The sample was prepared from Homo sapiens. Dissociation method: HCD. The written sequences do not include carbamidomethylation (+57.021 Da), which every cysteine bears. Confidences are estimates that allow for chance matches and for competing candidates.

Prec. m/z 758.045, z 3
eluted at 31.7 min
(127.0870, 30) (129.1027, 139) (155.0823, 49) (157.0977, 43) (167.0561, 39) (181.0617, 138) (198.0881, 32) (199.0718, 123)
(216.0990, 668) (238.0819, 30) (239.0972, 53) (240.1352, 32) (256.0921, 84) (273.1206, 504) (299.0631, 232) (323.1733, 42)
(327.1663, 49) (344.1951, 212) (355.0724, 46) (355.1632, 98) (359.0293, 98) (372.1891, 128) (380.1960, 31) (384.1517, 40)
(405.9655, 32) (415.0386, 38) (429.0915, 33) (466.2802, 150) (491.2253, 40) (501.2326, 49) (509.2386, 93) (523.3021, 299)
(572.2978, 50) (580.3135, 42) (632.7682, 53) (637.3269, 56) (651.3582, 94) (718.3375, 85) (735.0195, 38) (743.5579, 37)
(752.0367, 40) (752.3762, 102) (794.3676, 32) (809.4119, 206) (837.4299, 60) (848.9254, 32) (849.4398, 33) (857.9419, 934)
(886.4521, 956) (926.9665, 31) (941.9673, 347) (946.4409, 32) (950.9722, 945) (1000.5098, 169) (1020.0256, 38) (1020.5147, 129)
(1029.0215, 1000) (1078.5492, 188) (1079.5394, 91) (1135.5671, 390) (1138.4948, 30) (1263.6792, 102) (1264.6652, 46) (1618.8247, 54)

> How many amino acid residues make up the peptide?
It has 22 residues.

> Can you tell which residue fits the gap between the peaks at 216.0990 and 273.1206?
A gap of 57.0216 fits glycine (G), residue mass 57.0215.

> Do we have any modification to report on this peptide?
No, nothing to report.

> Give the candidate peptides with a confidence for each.
SQGVEGPPQEKGPGSWQGPPPR
Est. probability: 99%
Alternative assignments: -

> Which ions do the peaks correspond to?
1029.02 is y20^2+ | 886.45 is y17^2+ | 950.97 is y18^2+ | 857.94 is y16^2+ | 216.10 is b2 | 273.12 is b3 | 1135.57 is y11 | 941.97 is y18-H2O^2+ | 523.30 is y5 | 344.20 is a4 | 809.41 is y15^2+ | 1078.55 is y10 | 1000.51 is y19^2+ | 466.28 is y4 | 129.10 is int(GV-CO) | 1020.51 is y20-NH3^2+ | 372.19 is b4 | 199.07 is b2-NH3 | 752.38 is precursor-NH3^3+ | 355.16 is b4-NH3 | 651.36 is y6 | 256.09 is b3-NH3 | 155.08 is int(GP) | 501.23 is b5 | 157.10 is int(GV) | 323.17 is int(PPQ) | 580.31 is int(PPQEK) | 752.04 is precursor-H2O^3+ | 198.09 is b2-H2O | 380.20 is int(GPPQ) | 127.09 is int(GP-CO)

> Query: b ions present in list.
b2, b3, b4 and b5.

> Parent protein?
E3 ubiquitin-protein ligase RNF25 (RNF25, Q96BH1), residues 391 to 412.

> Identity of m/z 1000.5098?
Ion: y19^2+. m/z: 1000.5098. Corresponds to the last 19 residues (VEGPPQEKGPGSWQGPPPR), charge 2+.

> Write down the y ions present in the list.
y4, y5, y6, y10, y11, y15, y16, y17, y18, y19 and y20.